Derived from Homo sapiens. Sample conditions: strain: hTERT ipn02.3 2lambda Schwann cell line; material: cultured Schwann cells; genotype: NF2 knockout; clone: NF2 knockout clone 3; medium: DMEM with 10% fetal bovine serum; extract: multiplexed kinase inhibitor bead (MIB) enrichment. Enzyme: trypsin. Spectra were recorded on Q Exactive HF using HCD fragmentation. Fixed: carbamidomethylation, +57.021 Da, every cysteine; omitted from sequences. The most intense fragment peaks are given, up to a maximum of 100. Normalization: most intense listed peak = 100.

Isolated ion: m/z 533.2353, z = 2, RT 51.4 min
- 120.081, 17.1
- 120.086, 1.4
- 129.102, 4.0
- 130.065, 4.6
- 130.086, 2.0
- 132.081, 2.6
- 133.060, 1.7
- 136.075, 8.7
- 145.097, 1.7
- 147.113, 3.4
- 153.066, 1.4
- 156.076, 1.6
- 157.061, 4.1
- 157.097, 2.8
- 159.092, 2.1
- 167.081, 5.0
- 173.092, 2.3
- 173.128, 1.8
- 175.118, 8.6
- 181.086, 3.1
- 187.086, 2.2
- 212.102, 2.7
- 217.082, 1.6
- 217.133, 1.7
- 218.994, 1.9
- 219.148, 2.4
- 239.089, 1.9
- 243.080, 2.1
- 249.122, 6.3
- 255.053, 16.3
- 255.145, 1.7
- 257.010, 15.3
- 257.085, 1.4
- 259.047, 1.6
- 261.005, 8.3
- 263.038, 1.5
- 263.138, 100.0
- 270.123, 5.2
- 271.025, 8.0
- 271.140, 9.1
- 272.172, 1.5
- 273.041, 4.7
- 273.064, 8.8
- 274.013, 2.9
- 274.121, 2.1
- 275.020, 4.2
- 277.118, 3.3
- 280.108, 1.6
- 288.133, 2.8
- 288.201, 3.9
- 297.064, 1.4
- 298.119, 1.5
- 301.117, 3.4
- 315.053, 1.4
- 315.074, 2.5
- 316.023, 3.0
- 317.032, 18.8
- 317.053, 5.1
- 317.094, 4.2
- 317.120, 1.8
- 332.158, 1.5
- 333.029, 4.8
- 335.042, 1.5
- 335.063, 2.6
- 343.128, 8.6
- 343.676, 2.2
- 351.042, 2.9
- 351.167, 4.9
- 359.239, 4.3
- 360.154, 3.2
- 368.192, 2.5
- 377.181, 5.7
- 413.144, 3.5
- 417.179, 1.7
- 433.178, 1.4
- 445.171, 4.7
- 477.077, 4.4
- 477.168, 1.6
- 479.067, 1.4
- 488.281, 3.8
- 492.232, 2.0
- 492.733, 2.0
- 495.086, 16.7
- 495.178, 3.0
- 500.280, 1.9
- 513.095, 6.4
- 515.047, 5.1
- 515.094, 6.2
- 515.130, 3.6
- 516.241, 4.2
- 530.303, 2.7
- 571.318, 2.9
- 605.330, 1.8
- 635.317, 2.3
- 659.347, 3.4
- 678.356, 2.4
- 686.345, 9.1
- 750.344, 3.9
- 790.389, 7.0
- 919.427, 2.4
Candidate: EWDM(ox)EALR (probable)
Chemical formula: C45H68N12O16S | Calculated mass: 1064.4597 Da | Error: -3.4 ppm | Explained intensity: 10% | Bonds covered: 6 of 7 | Species: Homo sapiens | Observed mass: 1064.456 Da | Order not shown by the fragments: E1-W2
Peak labels: W immonium = 159.092, y1 = 175.118, a2 = 288.133, y2 = 288.201, b2-18 = 298.119, y3 = 359.239, b3-18 = 413.144, y4 = 488.281, y5-64 = 571.318, y5 = 635.317, y6-64 = 686.345, y6 = 750.344
Likely also present: FEMEQNLR [z=2] - b2 = 277.118, y4 = 530.303, y5 = 659.347, y6 = 790.389, y7 = 919.427